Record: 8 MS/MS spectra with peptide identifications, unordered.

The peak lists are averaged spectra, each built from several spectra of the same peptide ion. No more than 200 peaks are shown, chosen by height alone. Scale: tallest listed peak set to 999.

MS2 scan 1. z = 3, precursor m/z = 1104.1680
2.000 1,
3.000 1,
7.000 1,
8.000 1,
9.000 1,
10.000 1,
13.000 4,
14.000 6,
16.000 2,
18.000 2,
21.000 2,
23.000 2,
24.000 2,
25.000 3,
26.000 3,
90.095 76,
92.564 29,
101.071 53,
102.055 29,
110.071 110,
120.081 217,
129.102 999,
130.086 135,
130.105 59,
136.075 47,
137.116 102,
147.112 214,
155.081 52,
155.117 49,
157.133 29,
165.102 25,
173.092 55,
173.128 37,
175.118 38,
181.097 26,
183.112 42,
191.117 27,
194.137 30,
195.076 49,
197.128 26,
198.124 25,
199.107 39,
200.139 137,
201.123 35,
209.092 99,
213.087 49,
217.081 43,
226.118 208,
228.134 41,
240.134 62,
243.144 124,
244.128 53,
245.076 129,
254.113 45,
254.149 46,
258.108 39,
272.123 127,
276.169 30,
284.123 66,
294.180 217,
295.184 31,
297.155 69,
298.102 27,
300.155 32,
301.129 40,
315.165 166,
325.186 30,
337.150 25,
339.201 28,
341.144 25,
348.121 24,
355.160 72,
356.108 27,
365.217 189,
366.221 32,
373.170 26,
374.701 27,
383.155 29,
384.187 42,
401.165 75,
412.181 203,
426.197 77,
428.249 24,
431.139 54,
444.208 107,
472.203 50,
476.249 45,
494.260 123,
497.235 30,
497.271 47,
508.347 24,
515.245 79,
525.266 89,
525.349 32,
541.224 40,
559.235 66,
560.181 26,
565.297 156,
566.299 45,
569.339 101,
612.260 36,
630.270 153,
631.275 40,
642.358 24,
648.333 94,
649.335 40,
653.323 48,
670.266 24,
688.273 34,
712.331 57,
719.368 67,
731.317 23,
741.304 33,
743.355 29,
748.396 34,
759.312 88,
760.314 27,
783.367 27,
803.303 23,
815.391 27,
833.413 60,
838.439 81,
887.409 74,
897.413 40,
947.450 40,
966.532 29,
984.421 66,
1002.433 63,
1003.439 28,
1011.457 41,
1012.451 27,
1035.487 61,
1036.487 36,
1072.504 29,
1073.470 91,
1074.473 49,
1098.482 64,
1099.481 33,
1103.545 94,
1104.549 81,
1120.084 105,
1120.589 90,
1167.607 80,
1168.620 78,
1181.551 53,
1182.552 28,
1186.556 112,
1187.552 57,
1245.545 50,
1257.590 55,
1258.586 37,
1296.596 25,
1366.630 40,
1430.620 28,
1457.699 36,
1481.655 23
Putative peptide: DEADEK[+8.0142]DAIATVNKQEDANFSNNAM[+15.9949]AEAFK (99%)
Calculated monoisotopic mass: 3309.4823 Da
Peaks accounted for: 101.071: imm Q, 102.055: imm E, 120.081: imm F, 129.102: y1-H2O, 130.086: y1-NH3, 130.105: y1-H2O isotope, 147.112: y1, 183.112: y3²⁺, 217.081: a2, 245.076: b2, 254.113: internal-AEA-H2O, 272.123: internal-AEA, 276.169: y2-H2O, 294.180: y2, 295.184: y2 isotope, 297.155: internal-TVN-H2O, 298.102: b3-H2O, 300.155: internal-DAI, 315.165: internal-TVN, 348.121: internal-M[+15.9949]AE, 365.217: y3, 366.221: y3 isotope, 431.139: b4, 476.249: y4-H2O, 494.260: y4, 560.181: b5, 565.297: y5, 566.299: y5 isotope, 648.333: y6-CH4SO, 649.335: y6-CH4SO isotope, 712.331: y6, 719.368: y7-CH4SO, 783.367: y7, 833.413: y8-CH4SO, 897.413: y8, 947.450: y9-CH4SO, 1011.457: y9, 1012.451: y9 isotope, 1098.482: y10, 1099.481: y10 isotope, 1181.551: y11-CH4SO, 1182.552: y11-CH4SO isotope, 1245.545: y11, 1366.630: y13-CH4SO, 1430.620: y13, 1481.655: y14-CH4SO

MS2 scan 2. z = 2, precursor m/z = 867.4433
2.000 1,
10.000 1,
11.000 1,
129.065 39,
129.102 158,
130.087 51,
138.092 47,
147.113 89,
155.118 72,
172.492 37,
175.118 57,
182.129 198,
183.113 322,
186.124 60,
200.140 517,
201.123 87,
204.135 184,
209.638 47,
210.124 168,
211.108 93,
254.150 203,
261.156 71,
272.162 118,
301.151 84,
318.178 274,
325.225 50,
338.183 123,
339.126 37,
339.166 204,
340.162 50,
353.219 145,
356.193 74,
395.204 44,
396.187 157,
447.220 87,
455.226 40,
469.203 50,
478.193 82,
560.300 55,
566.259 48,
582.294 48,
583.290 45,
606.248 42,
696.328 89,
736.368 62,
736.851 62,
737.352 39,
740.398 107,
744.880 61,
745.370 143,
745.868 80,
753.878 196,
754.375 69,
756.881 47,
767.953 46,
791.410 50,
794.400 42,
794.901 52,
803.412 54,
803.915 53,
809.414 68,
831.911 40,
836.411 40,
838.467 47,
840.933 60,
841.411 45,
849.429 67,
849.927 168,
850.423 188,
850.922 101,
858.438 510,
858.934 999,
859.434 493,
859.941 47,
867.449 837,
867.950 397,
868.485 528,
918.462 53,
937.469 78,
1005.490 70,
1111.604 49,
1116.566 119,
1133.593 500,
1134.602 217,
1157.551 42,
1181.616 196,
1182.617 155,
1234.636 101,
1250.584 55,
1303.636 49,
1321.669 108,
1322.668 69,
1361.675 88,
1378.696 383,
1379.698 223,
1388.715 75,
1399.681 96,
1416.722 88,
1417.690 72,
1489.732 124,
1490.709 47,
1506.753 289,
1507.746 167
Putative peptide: QVQGSTPVQLNLENGK with a sodium ion in place of a proton (+21.982 Da) (unlocalised) (99%)
Peaks accounted for: 129.102: y1-H2O, 130.087: y1-NH3, 147.113: y1, 186.124: y2-H2O, 200.140: a2, 204.135: y2, 210.124: b2-H2O, 211.108: b2-NH3, 301.151: y3-NH3, 318.178: y3, 338.183: b3-H2O, 339.166: b3-NH3, 356.193: b3, 395.204: b4-H2O, 396.187: b4-NH3, 469.203: y4, 582.294: y5, 583.290: b6-H2O, 696.328: y6, 744.880: y14-H2O²⁺, 745.370: y14-NH3²⁺, 745.868: y14-NH3²⁺ isotope, 753.878: y14²⁺, 754.375: y14²⁺ isotope, 791.410: y7-H2O, 794.901: y15-NH3²⁺, 803.412: y15²⁺, 803.915: y15²⁺ isotope, 809.414: y7, 858.438: prec-H2O²⁺, 858.934: prec-NH3²⁺, 859.434: prec-NH3²⁺ isotope, 859.941: prec-NH3²⁺ 2nd isotope, 867.449: prec²⁺, 867.950: prec²⁺ isotope, 937.469: y8, 1116.566: y10-NH3, 1133.593: y10, 1134.602: y10 isotope, 1234.636: y11, 1321.669: y12, 1322.668: y12 isotope, 1361.675: y13-NH3, 1378.696: y13, 1379.698: y13 isotope, 1388.715: a13, 1399.681: b13-NH3, 1416.722: b13, 1489.732: y14-NH3, 1506.753: y14, 1507.746: y14 isotope

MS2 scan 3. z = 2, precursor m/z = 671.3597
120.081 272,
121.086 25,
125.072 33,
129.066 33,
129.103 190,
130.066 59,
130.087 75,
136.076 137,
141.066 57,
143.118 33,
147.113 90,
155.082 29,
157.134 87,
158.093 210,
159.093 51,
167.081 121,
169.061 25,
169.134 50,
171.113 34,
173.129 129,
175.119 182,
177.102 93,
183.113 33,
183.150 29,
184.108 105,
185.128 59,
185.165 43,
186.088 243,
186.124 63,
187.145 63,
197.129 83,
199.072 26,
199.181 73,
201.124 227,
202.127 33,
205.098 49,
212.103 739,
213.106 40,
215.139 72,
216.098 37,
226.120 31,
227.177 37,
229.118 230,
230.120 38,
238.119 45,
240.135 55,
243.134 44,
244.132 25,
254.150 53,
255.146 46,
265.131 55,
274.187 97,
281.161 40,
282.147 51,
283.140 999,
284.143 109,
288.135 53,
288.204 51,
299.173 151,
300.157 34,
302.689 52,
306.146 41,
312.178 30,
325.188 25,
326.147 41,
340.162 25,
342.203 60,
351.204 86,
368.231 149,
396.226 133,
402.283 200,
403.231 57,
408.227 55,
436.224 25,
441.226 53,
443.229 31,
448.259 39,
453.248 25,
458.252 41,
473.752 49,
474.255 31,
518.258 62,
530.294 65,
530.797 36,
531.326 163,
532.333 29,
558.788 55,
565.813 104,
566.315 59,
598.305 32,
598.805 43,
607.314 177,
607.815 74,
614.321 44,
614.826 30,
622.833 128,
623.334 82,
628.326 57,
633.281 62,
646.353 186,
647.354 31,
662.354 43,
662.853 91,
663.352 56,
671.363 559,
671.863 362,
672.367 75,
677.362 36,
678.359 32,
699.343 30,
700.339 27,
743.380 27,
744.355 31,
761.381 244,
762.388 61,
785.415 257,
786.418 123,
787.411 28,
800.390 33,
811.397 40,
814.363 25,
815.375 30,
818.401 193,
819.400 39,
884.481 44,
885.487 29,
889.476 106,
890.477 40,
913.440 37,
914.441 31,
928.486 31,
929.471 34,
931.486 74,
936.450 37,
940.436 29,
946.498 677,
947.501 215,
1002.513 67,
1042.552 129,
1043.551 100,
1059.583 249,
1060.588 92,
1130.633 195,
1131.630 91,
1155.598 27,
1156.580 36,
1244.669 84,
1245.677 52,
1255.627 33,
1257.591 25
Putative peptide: PNALGKDDEVRK (99%)
Calculated monoisotopic mass: 1340.7048 Da
Peaks accounted for: 129.103: y1-H2O, 130.087: y1-NH3, 143.118: internal-LG-CO, 147.113: y1, 157.134: internal-AL-CO, 158.093: internal-NA-CO, 159.093: internal-NA-CO isotope, 171.113: internal-LG, 184.108: a2, 185.128: internal-AL, 186.088: internal-NA, 186.124: internal-GK, 201.124: internal-EV-CO, 202.127: internal-EV-CO isotope, 212.103: b2, 213.106: b2 isotope, 229.118: internal-EV, 230.120: internal-EV isotope, 244.132: internal-KD, 255.146: a3, 265.131: b3-H2O, 283.140: b3, 284.143: b3 isotope, 299.173: internal-NAL, 368.231: a4, 396.226: b4, 402.283: y3, 436.224: b5-NH3, 453.248: b5, 473.752: y8²⁺, 474.255: y8²⁺ isotope, 530.294: y9²⁺, 530.797: y9²⁺ isotope, 531.326: y4, 532.333: y4 isotope, 565.813: y10²⁺, 566.315: y10²⁺ isotope, 598.305: b11²⁺, 598.805: b11²⁺ isotope, 614.321: y11-NH3²⁺, 614.826: y11-NH3²⁺ isotope, 622.833: y11²⁺, 623.334: y11²⁺ isotope, 646.353: y5, 647.354: y5 isotope, 662.354: prec-H2O²⁺, 662.853: prec-NH3²⁺, 663.352: prec-NH3²⁺ isotope, 671.363: prec²⁺, 671.863: prec²⁺ isotope, 672.367: prec²⁺ 2nd isotope, 744.355: y6-NH3, 761.381: y6, 762.388: y6 isotope, 811.397: b8, 889.476: y7, 890.477: y7 isotope, 928.486: y8-H2O, 929.471: y8-NH3, 940.436: b9, 946.498: y8, 947.501: y8 isotope, 1042.552: y9-NH3, 1043.551: y9-NH3 isotope, 1059.583: y9, 1060.588: y9 isotope, 1244.669: y11, 1245.677: y11 isotope

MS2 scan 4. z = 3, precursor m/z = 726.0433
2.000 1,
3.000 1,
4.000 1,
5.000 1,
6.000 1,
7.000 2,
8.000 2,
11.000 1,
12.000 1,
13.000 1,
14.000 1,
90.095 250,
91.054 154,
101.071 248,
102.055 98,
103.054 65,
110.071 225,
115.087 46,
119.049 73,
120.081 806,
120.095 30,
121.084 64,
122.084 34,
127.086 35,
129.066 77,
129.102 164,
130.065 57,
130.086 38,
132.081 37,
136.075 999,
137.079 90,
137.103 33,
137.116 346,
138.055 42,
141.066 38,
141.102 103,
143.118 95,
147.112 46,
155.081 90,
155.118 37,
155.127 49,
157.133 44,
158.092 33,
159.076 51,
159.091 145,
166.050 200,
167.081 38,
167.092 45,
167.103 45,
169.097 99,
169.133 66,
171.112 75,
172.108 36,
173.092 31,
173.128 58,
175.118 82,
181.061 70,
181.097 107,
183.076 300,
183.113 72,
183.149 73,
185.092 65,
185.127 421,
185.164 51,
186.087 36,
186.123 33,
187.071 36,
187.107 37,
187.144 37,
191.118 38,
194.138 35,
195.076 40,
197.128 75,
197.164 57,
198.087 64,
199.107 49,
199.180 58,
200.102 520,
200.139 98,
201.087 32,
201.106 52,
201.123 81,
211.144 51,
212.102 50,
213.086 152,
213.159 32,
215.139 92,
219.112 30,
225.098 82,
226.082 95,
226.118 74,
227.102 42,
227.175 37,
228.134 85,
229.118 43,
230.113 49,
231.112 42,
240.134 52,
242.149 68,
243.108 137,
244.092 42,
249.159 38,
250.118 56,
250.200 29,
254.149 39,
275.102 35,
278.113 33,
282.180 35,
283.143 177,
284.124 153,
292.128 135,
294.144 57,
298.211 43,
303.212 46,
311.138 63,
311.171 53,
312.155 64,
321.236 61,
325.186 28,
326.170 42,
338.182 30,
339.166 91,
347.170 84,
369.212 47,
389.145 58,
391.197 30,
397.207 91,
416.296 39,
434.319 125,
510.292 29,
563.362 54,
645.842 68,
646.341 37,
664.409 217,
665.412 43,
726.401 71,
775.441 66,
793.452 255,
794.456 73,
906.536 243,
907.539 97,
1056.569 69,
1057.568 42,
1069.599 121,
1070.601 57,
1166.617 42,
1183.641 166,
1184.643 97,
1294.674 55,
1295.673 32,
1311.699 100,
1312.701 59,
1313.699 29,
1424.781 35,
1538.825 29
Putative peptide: AQFYQNLQNYLETELK[+8.0142]R[+10.0083] (99%)
Calculated monoisotopic mass: 2175.1079 Da
Peaks accounted for: 101.071: imm Q, 102.055: imm E, 120.081: imm F, 121.084: imm F isotope, 136.075: imm Y, 137.079: imm Y isotope, 172.108: a2, 183.076: b2-NH3, 185.127: y1, 200.102: b2, 200.139: internal-NL-CO, 201.106: b2 isotope, 228.134: internal-NL, 242.149: internal-LQ, 243.108: internal-QN, 250.118: internal-NY-CO, 250.200: internal-LK[+8.0142], 278.113: internal-NY, 283.143: internal-FY-CO, 292.128: internal-YQ, 311.138: internal-FY, 321.236: y2, 347.170: b3, 391.197: internal-NYL, 434.319: y3, 563.362: y4, 664.409: y5, 665.412: y5 isotope, 775.441: y6-H2O, 793.452: y6, 794.456: y6 isotope, 906.536: y7, 907.539: y7 isotope, 1069.599: y8, 1070.601: y8 isotope, 1166.617: y9-NH3, 1183.641: y9, 1184.643: y9 isotope, 1294.674: y10-NH3, 1295.673: y10-NH3 isotope, 1311.699: y10, 1312.701: y10 isotope, 1313.699: y10 2nd isotope, 1424.781: y11, 1538.825: y12

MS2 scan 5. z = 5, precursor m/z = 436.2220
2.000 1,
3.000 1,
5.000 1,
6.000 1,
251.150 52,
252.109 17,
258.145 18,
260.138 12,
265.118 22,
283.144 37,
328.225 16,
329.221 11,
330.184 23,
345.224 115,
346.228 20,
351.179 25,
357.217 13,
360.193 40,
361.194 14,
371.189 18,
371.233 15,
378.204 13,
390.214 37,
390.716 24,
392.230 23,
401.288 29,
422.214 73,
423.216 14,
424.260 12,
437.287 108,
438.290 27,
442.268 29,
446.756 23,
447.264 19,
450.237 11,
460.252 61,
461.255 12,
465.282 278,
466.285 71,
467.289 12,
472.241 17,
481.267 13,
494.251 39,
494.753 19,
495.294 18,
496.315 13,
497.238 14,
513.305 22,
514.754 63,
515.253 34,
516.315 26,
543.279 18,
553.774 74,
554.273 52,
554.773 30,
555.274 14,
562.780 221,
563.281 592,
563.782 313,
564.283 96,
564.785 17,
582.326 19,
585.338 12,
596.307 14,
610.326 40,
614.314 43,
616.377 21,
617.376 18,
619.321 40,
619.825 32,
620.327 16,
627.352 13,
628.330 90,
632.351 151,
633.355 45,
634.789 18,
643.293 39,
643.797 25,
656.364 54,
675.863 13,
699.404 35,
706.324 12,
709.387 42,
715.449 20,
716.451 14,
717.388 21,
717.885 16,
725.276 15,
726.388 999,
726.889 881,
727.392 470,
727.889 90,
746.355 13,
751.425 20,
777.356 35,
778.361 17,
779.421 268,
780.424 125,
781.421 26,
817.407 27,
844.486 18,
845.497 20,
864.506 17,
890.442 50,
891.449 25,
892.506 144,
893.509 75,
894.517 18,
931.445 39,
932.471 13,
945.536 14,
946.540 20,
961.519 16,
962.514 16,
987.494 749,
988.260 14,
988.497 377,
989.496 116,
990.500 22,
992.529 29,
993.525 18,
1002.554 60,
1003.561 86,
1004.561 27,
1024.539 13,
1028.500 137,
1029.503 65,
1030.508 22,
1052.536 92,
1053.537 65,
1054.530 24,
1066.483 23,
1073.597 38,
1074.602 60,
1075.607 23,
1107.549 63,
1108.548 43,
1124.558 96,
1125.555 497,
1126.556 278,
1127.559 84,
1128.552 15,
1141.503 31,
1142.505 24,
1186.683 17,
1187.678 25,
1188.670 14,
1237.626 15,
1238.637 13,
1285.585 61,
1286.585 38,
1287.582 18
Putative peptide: HNVAPIFIC[+57.0215]PPNADDDLLR (99%)
Calculated monoisotopic mass: 2176.0735 Da
Peaks accounted for: 252.109: b2, 260.138: b5²⁺, 283.144: internal-PNA, 351.179: b3, 390.214: b7²⁺, 390.716: b7²⁺ isotope, 401.288: y3, 422.214: b4, 423.216: b4 isotope, 446.756: b8²⁺, 447.264: b8²⁺ isotope, 514.754: y9²⁺, 515.253: y9²⁺ isotope, 516.315: y4, 563.281: y10²⁺, 563.782: y10²⁺ isotope, 564.283: y10²⁺ 2nd isotope, 564.785: y10²⁺ 3rd isotope, 614.314: y5-NH3, 632.351: b6, 633.355: b6 isotope, 634.789: y11-NH3²⁺, 643.293: y11²⁺, 643.797: y11²⁺ isotope, 751.425: a7, 779.421: b7, 780.424: b7 isotope, 781.421: b7 2nd isotope, 817.407: y7, 864.506: a8, 892.506: b8, 893.509: b8 isotope, 894.517: b8 2nd isotope, 931.445: y8, 1024.539: a9, 1028.500: y9, 1029.503: y9 isotope, 1030.508: y9 2nd isotope, 1052.536: b9, 1053.537: b9 isotope, 1054.530: b9 2nd isotope, 1107.549: y10-H2O, 1108.548: y10-H2O isotope, 1125.555: y10, 1126.556: y10 isotope, 1127.559: y10 2nd isotope, 1128.552: y10 3rd isotope, 1285.585: y11, 1286.585: y11 isotope, 1287.582: y11 2nd isotope

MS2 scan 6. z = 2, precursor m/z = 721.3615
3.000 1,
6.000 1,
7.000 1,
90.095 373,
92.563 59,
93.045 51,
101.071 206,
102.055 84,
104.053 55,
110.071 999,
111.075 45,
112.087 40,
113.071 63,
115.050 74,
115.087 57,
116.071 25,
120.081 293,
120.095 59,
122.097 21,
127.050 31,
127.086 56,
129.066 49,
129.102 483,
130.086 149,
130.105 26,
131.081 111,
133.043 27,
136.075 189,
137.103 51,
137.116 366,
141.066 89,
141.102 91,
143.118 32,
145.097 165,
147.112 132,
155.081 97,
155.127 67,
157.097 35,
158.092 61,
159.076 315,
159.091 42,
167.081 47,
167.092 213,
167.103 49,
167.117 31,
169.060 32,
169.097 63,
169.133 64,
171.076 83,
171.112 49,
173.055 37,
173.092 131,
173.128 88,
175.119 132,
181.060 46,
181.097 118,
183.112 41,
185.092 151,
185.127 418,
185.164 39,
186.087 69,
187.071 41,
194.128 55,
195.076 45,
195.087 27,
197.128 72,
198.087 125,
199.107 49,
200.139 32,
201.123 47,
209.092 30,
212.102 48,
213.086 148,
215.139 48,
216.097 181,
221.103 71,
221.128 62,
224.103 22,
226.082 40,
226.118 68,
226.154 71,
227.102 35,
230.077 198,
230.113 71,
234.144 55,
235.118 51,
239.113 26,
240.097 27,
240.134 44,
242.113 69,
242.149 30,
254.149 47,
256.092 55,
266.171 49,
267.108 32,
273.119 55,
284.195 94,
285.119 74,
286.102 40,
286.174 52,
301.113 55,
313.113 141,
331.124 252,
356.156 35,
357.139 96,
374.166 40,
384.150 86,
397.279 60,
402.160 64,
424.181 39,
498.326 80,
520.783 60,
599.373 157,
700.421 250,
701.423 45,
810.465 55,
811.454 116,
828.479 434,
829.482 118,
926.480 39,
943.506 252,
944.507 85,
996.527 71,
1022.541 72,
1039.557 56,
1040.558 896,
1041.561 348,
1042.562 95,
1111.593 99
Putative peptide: TGGDAPDQTTTIVR[+10.0083] (99%)
Calculated monoisotopic mass: 1440.7084 Da
Peaks accounted for: 101.071: imm Q, 131.081: a2, 141.066: b2-H2O, 159.076: b2, 167.117: y1-H2O, 185.127: y1, 198.087: b3-H2O, 216.097: b3, 230.077: internal-GGD, 284.195: y2, 301.113: internal-GGDA, 313.113: b4-H2O, 331.124: b4, 374.166: a5, 384.150: b5-H2O, 397.279: y3, 402.160: b5, 498.326: y4, 520.783: y9²⁺, 599.373: y5, 700.421: y6, 701.423: y6 isotope, 810.465: y7-H2O, 811.454: y7-NH3, 828.479: y7, 829.482: y7 isotope, 926.480: y8-NH3, 943.506: y8, 944.507: y8 isotope, 1022.541: y9-H2O, 1040.558: y9, 1041.561: y9 isotope, 1042.562: y9 2nd isotope, 1111.593: y10

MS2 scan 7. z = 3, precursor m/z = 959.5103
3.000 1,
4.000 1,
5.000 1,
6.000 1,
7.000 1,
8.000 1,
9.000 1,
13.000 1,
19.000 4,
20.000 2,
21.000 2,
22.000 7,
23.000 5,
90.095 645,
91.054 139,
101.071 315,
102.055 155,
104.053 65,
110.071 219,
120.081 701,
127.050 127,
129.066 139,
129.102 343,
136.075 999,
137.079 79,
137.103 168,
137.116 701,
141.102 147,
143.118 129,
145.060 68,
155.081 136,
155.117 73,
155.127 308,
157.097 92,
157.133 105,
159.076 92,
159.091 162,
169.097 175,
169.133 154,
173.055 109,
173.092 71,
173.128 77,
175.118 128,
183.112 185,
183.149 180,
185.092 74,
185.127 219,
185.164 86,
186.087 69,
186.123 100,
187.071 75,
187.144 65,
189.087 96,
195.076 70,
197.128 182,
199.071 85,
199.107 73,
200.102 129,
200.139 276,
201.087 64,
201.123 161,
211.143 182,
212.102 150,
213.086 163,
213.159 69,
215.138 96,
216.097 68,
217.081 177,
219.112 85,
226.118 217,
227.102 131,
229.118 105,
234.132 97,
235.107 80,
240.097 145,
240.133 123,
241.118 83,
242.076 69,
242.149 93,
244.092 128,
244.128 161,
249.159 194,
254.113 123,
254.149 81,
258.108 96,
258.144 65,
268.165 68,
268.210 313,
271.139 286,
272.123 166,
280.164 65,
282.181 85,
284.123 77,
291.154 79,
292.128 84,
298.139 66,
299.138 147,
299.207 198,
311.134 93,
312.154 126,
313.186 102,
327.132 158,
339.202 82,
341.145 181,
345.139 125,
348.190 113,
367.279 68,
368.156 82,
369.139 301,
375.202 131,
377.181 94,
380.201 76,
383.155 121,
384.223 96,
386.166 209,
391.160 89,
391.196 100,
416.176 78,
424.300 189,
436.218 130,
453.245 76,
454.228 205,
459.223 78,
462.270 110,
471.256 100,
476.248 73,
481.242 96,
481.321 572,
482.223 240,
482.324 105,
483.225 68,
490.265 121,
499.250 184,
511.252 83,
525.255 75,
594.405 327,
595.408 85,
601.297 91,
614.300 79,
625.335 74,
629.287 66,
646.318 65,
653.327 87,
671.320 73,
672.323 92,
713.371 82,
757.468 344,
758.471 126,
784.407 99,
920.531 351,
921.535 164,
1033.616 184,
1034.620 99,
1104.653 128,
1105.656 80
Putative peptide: NGVNLFAGDK[+8.0142]YAGLSEQALYYIGGVIK[+8.0142] (90%)
Calculated monoisotopic mass: 2875.5091 Da
Peaks accounted for: 101.071: imm Q, 102.055: imm E, 120.081: imm F, 136.075: imm Y, 137.079: imm Y isotope, 137.116: y1-H2O, 155.127: y1, 240.133: internal-GLS-H2O, 242.149: internal-AGL, 244.092: internal-AGD, 254.113: b3-NH3, 258.144: internal-GLS, 268.210: y2, 271.139: b3, 292.128: internal-YAG, 313.186: internal-QAL, 327.132: internal-SEQ-H2O, 345.139: internal-SEQ, 348.190: internal-ALY, 367.279: y3, 368.156: b4-NH3, 375.202: internal-NLF, 380.201: internal-AGDK[+8.0142], 384.223: internal-GVNL, 391.160: internal-FAGD, 391.196: internal-YIGG, 416.176: internal-SEQA, 424.300: y4, 476.248: internal-QALY, 481.242: b5-NH3, 481.321: y5, 482.324: y5 isotope, 511.252: internal-ALYY, 594.405: y6, 595.408: y6 isotope, 757.468: y7, 758.471: y7 isotope, 920.531: y8, 921.535: y8 isotope, 1033.616: y9, 1034.620: y9 isotope, 1104.653: y10, 1105.656: y10 isotope

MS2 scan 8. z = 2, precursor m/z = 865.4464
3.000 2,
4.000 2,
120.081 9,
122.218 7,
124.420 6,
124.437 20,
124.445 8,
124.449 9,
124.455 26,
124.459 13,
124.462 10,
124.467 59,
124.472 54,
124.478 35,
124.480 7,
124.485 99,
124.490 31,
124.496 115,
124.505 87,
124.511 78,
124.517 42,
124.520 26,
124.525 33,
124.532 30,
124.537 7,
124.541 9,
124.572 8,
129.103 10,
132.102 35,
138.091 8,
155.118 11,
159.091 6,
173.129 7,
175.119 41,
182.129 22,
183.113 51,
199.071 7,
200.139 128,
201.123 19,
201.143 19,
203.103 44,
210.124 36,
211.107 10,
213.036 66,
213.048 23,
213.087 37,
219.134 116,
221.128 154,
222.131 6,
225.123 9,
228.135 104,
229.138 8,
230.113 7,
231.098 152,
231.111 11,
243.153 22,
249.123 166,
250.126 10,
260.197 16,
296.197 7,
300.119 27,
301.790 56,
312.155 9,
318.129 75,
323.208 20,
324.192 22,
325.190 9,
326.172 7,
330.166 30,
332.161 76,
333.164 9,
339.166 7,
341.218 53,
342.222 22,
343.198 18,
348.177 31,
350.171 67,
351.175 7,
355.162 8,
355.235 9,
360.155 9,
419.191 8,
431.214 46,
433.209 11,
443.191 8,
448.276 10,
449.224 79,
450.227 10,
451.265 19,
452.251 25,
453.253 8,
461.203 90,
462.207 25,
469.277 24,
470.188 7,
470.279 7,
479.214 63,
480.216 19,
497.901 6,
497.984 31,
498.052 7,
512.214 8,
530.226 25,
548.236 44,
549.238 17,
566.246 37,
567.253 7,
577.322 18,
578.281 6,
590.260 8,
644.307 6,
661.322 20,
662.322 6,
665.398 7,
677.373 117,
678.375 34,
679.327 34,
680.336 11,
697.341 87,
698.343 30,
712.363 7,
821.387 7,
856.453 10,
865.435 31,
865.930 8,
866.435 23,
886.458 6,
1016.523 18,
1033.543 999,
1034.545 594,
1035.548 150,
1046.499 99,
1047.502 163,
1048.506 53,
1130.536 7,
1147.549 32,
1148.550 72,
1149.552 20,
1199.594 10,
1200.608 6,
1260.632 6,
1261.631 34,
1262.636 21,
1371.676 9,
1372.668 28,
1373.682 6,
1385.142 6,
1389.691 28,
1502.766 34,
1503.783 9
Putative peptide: QVIQLTPQ[+0.9840]EDESTLK (99%)
Calculated monoisotopic mass: 1728.8782 Da
Peaks accounted for: 129.103: y1-H2O, 200.139: a2, 201.143: a2 isotope, 210.124: b2-H2O, 211.107: b2-NH3, 228.135: b2, 229.138: b2 isotope, 260.197: y2, 323.208: b3-H2O, 324.192: b3-NH3, 325.190: b3-NH3 isotope, 341.218: b3, 342.222: b3 isotope, 448.276: y4, 451.265: b4-H2O, 452.251: b4-NH3, 453.253: b4-NH3 isotope, 469.277: b4, 470.279: b4 isotope, 566.246: y10-NH3²⁺, 577.322: y5, 665.398: b6-H2O, 821.387: y7, 856.453: prec-H2O²⁺, 1047.502: y9, 1048.506: y9 isotope, 1130.536: y10-H2O, 1148.550: y10, 1149.552: y10 isotope, 1261.631: y11, 1262.636: y11 isotope, 1371.676: y12-H2O, 1372.668: y12-NH3, 1373.682: y12-NH3 isotope, 1389.691: y12, 1502.766: y13, 1503.783: y13 isotope

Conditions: The biological material was derived from Escherichia coli. The data were collected using HCD fragmentation.